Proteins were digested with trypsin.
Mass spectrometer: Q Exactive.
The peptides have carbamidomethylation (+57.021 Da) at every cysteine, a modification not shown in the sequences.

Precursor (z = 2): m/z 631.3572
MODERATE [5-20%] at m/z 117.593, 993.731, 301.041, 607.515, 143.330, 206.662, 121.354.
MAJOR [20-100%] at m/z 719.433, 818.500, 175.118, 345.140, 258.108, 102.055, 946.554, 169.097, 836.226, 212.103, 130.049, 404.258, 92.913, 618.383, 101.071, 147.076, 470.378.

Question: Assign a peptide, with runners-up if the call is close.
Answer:
- VSEQVTTLTKR, 99%

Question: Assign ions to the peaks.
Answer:
719.433 y6
818.500 y7
175.118 y1
258.108 EQ internal
102.055 E immonium
946.554 y8
169.097 b2-H2O
404.258 y3
618.383 y5
101.071 Q immonium

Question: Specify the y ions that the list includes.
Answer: y1, y3, y5, y6, y7 and y8.

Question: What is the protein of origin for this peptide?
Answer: Integration host factor (IHF), DNA-binding protein, beta subunit (ihfB, A0A0K2G866), residues 10 to 20.

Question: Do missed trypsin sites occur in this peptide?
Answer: Yes, 1; the enzyme did not cut after K10.

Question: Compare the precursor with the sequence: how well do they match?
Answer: Theory gives m/z 631.3592; the error is then -3.1 ppm.